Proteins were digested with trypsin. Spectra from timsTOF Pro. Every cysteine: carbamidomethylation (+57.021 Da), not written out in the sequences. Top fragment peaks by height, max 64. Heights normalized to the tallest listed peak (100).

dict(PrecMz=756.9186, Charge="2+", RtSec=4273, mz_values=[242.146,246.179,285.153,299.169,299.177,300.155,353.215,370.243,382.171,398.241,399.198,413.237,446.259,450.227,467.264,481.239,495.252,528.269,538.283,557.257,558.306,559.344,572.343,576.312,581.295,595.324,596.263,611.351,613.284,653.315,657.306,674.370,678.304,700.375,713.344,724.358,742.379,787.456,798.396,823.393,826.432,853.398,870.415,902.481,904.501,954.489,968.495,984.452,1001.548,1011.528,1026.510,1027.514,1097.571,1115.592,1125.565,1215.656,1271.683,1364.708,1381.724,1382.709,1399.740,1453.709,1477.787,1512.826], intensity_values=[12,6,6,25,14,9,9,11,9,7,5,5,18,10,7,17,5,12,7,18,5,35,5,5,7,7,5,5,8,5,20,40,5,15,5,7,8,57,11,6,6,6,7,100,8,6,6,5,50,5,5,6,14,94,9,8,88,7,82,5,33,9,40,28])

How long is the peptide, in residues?
14 amino acid residues.

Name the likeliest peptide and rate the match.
{"IQGVNVDLDLAEVK": "99%"}

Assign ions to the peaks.
246.179 y2; 446.259 y4; 559.344 y5; 674.370 y6; 787.456 y7; 902.481 y8; 1001.548 y9; 1115.592 y10; 558.306 y10 2+; 1271.683 y12; 1399.740 y13; 700.375 y13 2+; 242.146 b2; 299.169 b3; 398.241 b4; 611.351 b6; 954.489 b9; 1381.724 y13-H2O; 1382.709 y13-NH3; 495.252 b5-NH3; 370.243 a4; 1512.826 p; 285.153 internal-QGV; 300.155 internal-DLA; 399.198 internal-QGVN; 413.237 internal-LDLA

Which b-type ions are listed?
b2, b3, b4, b6 and b9.

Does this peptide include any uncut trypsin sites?
Zero missed sites.

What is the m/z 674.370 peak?
m/z 674.370 represents y6, namely the last 6 residues (DLAEVK), charge 1+.

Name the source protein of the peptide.
Sex hormone-binding globulin beta form (SHBGb, A5JUT5, Oncorhynchus mykiss), residues 380 to 393; the same sequence is also encoded elsewhere (other genes: 3).